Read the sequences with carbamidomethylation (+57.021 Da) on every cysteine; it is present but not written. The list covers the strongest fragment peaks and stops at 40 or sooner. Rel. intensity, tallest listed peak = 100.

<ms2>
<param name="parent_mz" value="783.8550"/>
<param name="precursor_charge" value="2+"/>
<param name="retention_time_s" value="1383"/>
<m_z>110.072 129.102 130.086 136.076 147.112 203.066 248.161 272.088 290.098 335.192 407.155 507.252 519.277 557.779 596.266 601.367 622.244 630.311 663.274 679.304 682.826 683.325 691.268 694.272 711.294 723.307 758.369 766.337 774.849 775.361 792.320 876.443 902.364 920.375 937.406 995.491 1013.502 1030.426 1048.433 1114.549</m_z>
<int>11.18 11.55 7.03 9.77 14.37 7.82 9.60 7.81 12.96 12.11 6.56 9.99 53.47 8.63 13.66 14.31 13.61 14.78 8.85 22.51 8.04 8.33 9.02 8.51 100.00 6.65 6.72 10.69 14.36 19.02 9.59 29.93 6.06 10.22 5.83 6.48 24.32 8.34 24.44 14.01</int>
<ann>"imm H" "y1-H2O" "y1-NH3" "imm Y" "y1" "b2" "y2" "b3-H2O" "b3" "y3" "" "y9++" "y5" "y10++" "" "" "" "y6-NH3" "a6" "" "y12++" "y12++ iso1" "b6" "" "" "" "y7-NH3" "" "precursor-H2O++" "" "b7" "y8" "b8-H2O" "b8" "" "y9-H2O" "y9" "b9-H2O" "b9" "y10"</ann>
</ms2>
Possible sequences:
* SDSYTHTQQPSSTK [0.99]
Modifications: none
Precursor error: -0.2 ppm
Intensity explained: 63%
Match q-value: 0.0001
Protein: Protein AF-10 (Mllt10, O54826)
Residues: 384-397
Organism: Mus musculus

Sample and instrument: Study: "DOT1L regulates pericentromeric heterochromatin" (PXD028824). Derived from Mus musculus. Sample details: material: embryonic stem cells. Peptides were produced with trypsin as the protease. Data were collected on Q Exactive Plus.